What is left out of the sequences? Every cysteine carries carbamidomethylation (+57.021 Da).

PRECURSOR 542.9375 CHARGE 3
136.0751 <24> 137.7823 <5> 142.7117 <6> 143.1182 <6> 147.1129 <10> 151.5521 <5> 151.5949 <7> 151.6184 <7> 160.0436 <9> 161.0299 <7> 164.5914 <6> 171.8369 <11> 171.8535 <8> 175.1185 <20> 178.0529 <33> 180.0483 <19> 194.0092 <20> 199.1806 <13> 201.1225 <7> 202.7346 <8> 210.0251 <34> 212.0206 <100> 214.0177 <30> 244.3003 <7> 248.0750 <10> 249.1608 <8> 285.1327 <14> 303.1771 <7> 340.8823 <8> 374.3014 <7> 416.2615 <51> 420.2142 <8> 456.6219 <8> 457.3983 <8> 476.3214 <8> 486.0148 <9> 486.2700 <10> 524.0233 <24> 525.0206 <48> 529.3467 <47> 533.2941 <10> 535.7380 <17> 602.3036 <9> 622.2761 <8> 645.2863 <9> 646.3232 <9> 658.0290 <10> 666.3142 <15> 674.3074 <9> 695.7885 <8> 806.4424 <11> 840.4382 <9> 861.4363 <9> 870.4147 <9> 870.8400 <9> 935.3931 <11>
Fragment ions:
mz,ion
175.1185,y1
303.1771,y2
416.2615,y3
529.3467,y4
806.4424,y6
674.3074,b6
935.3931,b8
646.3232,a6
136.0751,imm Y
Sequence: IKEGMDM[+15.9949]NYIIQR
ID confidence: 85%
Next best: IKEGM[+15.9949]DMNYIIQR, probability 10%
Too few site-determining ions to place the modification firmly.
PTMs: oxidation on M7; Theoretical neutral mass: 1625.7905 Da; Mass error: +0.1 ppm; Matched intensity: 23%; Cleavages seen: 7 of 12; Taxon: Mus musculus; Order not fixed by the main ion series: I1-D6

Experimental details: Species of origin: Mus musculus. Conditions of this sample: strain: GC-1 spermatogonial cell line; material: cell lysate; extract: anti-Flag immunoprecipitation, in-gel digest. Proteins were proteolysed with trypsin. Spectrometer: Orbitrap Fusion Lumos. Where isotope peaks gave a fragment's charge, it was converted to its singly charged m/z.